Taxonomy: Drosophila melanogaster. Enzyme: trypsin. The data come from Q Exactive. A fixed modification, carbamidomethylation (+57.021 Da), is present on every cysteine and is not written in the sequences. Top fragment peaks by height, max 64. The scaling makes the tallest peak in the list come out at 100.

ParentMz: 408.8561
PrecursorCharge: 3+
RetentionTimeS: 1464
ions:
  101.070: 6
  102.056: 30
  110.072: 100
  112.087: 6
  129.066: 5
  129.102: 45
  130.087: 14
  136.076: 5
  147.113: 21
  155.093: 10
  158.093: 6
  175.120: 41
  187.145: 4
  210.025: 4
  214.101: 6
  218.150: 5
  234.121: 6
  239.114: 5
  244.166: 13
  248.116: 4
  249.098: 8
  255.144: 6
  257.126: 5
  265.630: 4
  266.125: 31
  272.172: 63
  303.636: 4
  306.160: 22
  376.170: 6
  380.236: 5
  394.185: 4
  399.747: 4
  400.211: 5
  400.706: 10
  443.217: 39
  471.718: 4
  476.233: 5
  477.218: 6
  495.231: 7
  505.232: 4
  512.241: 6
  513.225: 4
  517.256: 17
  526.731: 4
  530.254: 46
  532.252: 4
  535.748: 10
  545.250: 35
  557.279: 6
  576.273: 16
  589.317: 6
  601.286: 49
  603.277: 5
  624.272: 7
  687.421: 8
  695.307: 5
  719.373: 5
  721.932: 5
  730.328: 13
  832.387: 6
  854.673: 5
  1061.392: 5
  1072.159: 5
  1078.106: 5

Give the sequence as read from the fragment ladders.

Taking the precursor at m/z 408.8561 with its charge of 3+, we get a neutral mass of 1223.546 Da.

Starting from water plus a proton (19.018), the y series reads from the C-terminus:
y1 175.120: +156.102 = R
y2 306.160: +131.040 = M
y3 443.217: +137.057 = H
y4 530.254: +87.037 = S
y5 601.286: +71.032 = A
y6 730.328: +129.042 = E
Spacing between the final y ion and MH+: 494.23 = a stretch that the mass alone does not identify

Reading from the N-terminal end, the b series starts at a proton (1.007):
b2 266.125: +265.118 = tentatively H + Q, order unknown
b3 394.185: +128.060 = Q
b4 495.231: +101.046 = T
b5 624.272: +129.041 = E
b6 695.307: +71.035 = A

Putting the steps together: [265.118]QTEASHMR. This is not a full sequence.

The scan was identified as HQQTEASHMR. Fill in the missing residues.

HQ weighs 265.117, for the gap of 265.118.
The whole peptide comes to 1223.547 Da, against 1223.546 measured.

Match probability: 0.99
Marked peaks: 101.07 = Q immonium; 102.06 = E immonium; 110.07 = H immonium; 112.09 = R-NH3 immonium; 158.09 = y1-NH3; 175.12 = y1; 239.11 = b4-H2O++; 248.12 = b4++; 249.10 = b2-NH3; 257.13 = internal-QQ; 265.63 = y4++; 266.13 = b2; 303.64 = b5-H2O++; 306.16 = y2; 376.17 = b3-H2O; 394.19 = b3; 443.22 = y3; 471.72 = y8-NH3++; 477.22 = b4-H2O; 495.23 = b4; 512.24 = y4-H2O; 513.23 = y4-NH3; 530.25 = y4; 535.75 = y9-NH3++; 601.29 = y5; 624.27 = b5; 695.31 = b6; 730.33 = y6